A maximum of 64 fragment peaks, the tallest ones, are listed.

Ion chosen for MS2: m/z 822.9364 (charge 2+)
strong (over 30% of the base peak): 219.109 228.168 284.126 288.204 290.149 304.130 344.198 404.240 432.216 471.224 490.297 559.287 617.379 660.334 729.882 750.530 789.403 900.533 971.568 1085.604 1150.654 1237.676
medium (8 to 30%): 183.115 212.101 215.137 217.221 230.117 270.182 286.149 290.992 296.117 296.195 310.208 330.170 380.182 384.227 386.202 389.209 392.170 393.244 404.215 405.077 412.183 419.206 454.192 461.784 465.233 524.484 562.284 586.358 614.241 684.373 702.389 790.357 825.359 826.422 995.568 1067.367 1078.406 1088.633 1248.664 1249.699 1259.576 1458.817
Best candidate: GEPLYNAVVWLDLR
Certainty: 99%
Other contenders: none found
Formula: C77H117N19O21; Calculated monoisotopic mass: 1643.8671 Da; Bonds covered: 8 of 13; Specificity: one end was not made by the enzyme
Ions assigned: y2 at 288.204, y5 at 702.389, y7 at 900.533, y8 at 971.568, y9 at 1085.604, y10 at 1248.664, y12 at 1458.817, b3 at 284.126, y3-NH3 at 386.202, y5-H2O at 684.373, b8-H2O at 826.422, int. AVV at 270.182, int. NAVV at 384.227, int. PLYNA at 559.287

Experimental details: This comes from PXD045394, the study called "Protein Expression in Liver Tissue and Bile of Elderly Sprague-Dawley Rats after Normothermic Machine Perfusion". The sample is from Rattus norvegicus. Conditions of this sample: strain: Sprague-Dawley; material: liver tissue. The digest was prepared with trypsin. The peptides were measured on impact II.